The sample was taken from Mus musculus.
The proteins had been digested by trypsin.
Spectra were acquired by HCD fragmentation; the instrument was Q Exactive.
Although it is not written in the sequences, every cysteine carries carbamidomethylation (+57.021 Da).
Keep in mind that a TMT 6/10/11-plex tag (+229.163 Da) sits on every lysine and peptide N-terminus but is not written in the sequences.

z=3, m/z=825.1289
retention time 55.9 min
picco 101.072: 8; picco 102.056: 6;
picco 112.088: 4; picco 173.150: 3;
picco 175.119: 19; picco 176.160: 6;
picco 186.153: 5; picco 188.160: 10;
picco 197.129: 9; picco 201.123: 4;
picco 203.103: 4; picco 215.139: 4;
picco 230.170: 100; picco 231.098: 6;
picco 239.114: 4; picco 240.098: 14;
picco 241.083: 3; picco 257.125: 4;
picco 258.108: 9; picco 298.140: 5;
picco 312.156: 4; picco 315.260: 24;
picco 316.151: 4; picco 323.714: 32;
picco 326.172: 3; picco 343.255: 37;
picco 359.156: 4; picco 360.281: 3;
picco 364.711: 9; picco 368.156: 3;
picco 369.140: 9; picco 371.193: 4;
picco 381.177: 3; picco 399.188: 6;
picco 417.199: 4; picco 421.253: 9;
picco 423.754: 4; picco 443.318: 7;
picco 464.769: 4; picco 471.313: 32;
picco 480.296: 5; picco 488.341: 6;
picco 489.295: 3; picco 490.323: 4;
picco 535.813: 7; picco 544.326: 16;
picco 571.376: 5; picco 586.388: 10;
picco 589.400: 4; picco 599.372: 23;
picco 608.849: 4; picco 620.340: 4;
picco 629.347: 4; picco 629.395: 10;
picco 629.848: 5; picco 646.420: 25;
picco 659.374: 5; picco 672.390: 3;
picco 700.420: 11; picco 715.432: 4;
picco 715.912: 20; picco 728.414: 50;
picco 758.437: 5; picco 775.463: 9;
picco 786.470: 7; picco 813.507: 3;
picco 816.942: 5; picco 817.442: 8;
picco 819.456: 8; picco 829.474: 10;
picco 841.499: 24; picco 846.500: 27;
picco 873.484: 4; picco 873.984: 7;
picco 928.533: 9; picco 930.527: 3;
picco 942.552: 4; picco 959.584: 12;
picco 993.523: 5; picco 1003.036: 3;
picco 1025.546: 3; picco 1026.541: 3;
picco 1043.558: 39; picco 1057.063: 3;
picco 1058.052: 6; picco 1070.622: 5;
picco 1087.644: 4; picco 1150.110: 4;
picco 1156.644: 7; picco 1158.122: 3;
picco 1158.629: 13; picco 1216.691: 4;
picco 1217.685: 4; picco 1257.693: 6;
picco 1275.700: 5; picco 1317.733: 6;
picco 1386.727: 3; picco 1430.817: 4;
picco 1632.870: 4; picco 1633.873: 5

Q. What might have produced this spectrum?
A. LQQEISDLTEQIAEGGKR (confident)

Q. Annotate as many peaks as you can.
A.
- 101.07: imm Q
- 102.06: imm E
- 112.09: imm R-NH3
- 175.12: y1
- 197.13: int. LT-H2O
- 201.12: int. IS
- 203.10: int. TE-CO
- 215.14: int. LT
- 230.17: whole tag
- 231.10: int. TE
- 240.10: int. QE-H2O
- 257.13: int. QQ
- 258.11: int. QE
- 298.14: int. ISD-H2O
- 315.26: a1
- 316.15: int. ISD
- 323.71: y4++
- 343.26: b1
- 359.16: int. TEQ
- 371.19: int. QEI
- 417.20: int. SDLT
- 423.75: y6++
- 443.32: a2
- 471.31: b2
- 480.30: y7++
- 535.81: y8-NH3++
- 544.33: y8++
- 571.38: a3
- 589.40: y3
- 599.37: b3
- 608.85: y9++
- 629.40: y4-NH3
- 646.42: y4
- 659.37: y10++
- 700.42: a4
- 715.91: y11++
- 728.41: b4
- 758.44: y5-NH3
- 775.46: y5
- 813.51: a5
- 816.94: y13++
- 817.44: y13++ iso1
- 819.46: precursor-NH3+++
- 829.47: y6-NH3
- 841.50: b5
- 846.50: y6
- 873.48: y14++
- 873.98: y14++ iso1
- 928.53: b6
- 942.55: y7-NH3
- 959.58: y7
- 993.52: y16-NH3++
- 1025.55: b7-H2O
- 1026.54: b7-NH3
- 1043.56: b7
- 1057.06: y17-H2O++
- 1070.62: y8-NH3
- 1087.64: y8
- 1156.64: b8
- 1216.69: y9
- 1217.69: y9 iso1
- 1257.69: b9
- 1317.73: y10
- 1386.73: b10
- 1430.82: y11
- 1632.87: y13
- 1633.87: y13 iso1